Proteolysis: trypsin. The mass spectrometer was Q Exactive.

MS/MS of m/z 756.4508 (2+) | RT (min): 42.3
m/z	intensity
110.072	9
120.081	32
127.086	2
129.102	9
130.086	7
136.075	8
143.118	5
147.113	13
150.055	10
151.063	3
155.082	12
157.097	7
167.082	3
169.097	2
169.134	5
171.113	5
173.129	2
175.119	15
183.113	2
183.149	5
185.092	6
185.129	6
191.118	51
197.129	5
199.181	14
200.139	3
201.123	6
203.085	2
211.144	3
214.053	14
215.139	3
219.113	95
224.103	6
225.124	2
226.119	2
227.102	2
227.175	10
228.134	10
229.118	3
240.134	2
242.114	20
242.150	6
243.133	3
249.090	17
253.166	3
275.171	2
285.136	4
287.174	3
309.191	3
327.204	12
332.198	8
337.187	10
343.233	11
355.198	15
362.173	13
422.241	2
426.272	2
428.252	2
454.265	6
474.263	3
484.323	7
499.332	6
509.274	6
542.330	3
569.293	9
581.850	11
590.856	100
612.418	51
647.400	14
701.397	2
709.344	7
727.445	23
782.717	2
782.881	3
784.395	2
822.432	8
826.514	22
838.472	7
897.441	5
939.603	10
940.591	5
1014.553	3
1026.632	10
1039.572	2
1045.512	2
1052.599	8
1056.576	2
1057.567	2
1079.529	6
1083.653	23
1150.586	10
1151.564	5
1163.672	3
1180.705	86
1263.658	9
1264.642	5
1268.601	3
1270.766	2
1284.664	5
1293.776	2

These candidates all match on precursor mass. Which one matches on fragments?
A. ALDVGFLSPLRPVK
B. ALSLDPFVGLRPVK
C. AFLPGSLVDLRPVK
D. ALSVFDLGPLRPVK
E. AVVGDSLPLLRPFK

C. Matching the b and y ions to the spectrum gives 5 for A, 5 for B, 15 for C, 5 for D and 3 for E.

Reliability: 99%
Peak identities: imm F = 120.08; PG-CO internal = 127.09; y1-H2O = 129.10; y1-NH3 = 130.09; y1 = 147.11; PG internal = 155.08; PV-CO internal = 169.13; SL-CO internal = 173.13; SL-H2O internal = 183.11; LP-CO internal = 183.15; a2 = 191.12; PV internal = 197.13; SL internal = 201.12; LP internal = 211.14; b2 = 219.11; PGS-H2O internal = 224.10; DL internal = 229.12; PGS internal = 242.11; b3 = 332.20; y3 = 343.23; LPGS internal = 355.20; PGSLV internal = 454.27; y4 = 499.33; y10 2+ = 542.33; PGSLVD internal = 569.29; y11-H2O 2+ = 581.85; y11 2+ = 590.86; y5 = 612.42; y12 2+ = 647.40; y6 = 727.45; y7 = 826.51; y8 = 939.60; y9 = 1026.63; y10 = 1083.65; y11-NH3 = 1163.67; y11 = 1180.71